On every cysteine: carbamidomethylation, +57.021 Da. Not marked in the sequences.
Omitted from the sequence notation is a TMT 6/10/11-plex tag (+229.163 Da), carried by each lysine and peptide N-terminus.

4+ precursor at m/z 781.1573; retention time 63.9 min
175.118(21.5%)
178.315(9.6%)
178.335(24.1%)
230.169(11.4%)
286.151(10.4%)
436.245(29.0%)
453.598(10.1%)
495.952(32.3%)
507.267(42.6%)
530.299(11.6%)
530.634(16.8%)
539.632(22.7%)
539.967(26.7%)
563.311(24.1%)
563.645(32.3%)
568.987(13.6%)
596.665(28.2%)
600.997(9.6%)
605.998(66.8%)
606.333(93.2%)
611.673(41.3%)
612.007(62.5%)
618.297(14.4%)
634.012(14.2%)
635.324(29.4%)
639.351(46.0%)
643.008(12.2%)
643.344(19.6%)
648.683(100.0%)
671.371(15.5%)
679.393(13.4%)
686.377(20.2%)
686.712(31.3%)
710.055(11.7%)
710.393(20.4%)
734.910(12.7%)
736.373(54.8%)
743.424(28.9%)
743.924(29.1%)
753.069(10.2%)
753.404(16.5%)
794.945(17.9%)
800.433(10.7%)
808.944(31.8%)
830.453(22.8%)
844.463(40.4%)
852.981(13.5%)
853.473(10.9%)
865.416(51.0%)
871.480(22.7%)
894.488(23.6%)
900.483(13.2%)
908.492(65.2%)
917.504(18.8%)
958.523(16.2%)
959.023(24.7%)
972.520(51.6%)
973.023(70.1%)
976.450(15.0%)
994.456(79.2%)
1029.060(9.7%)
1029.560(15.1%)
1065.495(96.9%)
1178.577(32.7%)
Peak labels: 175.12: y1 +R, 507.27: y4 +GFQ, 635.32: y5 +Q, 736.37: y6 +T, 865.42: y7 +E, 994.46: y8 +E, 1065.50: y9 +A, 1178.58: y10 +L, 871.48: b5, 436.25: b5++, 679.39: b7++ +KE, 743.42: b8++ +Q, 495.95: b8+++, 808.94: b9++ +M, 539.63: b9+++, 844.46: b10++ +A, 563.31: b10+++, 908.49: b11++ +Q, 606.00: b11+++, 972.52: b12++ +Q, 648.68: b12+++, 1029.06: b13++ +L, 686.38: b13+++, 710.06: b14+++ +A, 753.07: b15+++ +E, 286.15: y2-NH3, 618.30: y5-NH3, 976.45: y8-H2O, 853.47: b5-H2O, 734.91: b8-NH3++, 800.43: b9-NH3++, 230.17: intact tag, 539.97: b9+++ iso1, 563.65: b10+++ iso1, 606.33: b11+++ iso1, 686.71: b13+++ iso1, 710.39: b14+++ iso1, 743.92: b8++ iso1, 753.40: b15+++ iso1, 973.02: b12++ iso1, 1029.56: b13++ iso1
Interpretation: RLQEDKEQMAQQLAEETQGFQR
Confidence: almost certain
Not ruled out: nothing close
Mods: only the fixed ones | Calculated monoisotopic mass: 3120.6028 Da | Intensity explained: 74% | Bonds covered: 14 of 21 | Source protein: Plectin (PLEC, Q15149) | Protein positions: 2482-2503 | Stretches of unproven order: R1-D5, K6-E7, G19-Q21

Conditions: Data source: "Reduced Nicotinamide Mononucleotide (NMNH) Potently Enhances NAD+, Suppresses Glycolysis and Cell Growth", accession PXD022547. Organism(s): Homo sapiens. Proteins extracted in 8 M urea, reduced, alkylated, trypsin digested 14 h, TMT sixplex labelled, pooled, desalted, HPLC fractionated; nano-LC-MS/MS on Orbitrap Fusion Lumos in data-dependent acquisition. Recorded for this sample: material: cultured cells. The protease here was trypsin. Data were collected with HCD fragmentation on Orbitrap Fusion Lumos.